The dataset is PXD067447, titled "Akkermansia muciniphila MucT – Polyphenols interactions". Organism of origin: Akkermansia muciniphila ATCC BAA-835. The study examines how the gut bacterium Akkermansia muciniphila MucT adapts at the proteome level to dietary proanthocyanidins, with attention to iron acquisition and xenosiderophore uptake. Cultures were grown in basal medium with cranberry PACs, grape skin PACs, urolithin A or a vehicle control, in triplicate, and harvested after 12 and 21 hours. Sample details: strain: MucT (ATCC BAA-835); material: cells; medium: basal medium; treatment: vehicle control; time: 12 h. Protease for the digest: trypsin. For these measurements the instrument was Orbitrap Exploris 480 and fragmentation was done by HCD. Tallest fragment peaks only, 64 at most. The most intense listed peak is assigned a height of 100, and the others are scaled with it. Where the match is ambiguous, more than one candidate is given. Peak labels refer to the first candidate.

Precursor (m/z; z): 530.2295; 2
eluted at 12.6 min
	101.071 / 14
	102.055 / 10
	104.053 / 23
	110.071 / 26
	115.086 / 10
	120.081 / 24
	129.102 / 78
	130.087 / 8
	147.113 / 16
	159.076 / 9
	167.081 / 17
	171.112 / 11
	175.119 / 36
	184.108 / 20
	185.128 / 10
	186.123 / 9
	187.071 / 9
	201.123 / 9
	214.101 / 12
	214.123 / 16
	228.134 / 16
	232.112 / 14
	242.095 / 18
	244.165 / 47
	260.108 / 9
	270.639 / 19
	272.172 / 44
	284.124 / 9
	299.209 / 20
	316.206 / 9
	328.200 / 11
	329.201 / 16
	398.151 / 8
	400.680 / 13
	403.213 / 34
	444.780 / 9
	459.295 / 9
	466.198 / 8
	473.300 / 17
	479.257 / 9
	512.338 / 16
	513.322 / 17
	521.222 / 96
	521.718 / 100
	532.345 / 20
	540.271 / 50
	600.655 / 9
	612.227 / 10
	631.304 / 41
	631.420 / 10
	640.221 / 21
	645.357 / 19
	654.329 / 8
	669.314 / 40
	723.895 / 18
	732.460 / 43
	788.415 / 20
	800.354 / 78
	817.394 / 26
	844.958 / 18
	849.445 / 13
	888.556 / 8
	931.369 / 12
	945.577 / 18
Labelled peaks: y1 = 175.12 | y2 = 272.17 | y3 = 403.21 | y4 = 540.27 | y4++ = 270.64 | y5 = 669.31 | y6 = 800.35 | y6++ = 400.68 | y7++ = 466.20 | b2 = 260.11 | b2-H2O = 242.10 | b5-NH3 = 640.22 | a1 = 101.07 | a2 = 232.11 | parent-H2O++ = 521.22 | parent-NH3++ = 521.72 | internal-MEH = 398.15 | Imm-E = 102.06 | Imm-M = 104.05 | Imm-H = 110.07
Interpretation: QMMEHMPR
Conf.: 0.99
Next best: none close
Elemental formula: C42H70N14O12S3 | Error: -1.4 ppm | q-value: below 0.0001 | From protein: Type I phosphodiesterase/nucleotide pyrophosphatase (Amuc_0396, B2UNC3) | Residues: 31-38 | Species: Akkermansia muciniphila | Measured neutral mass: 1058.444 Da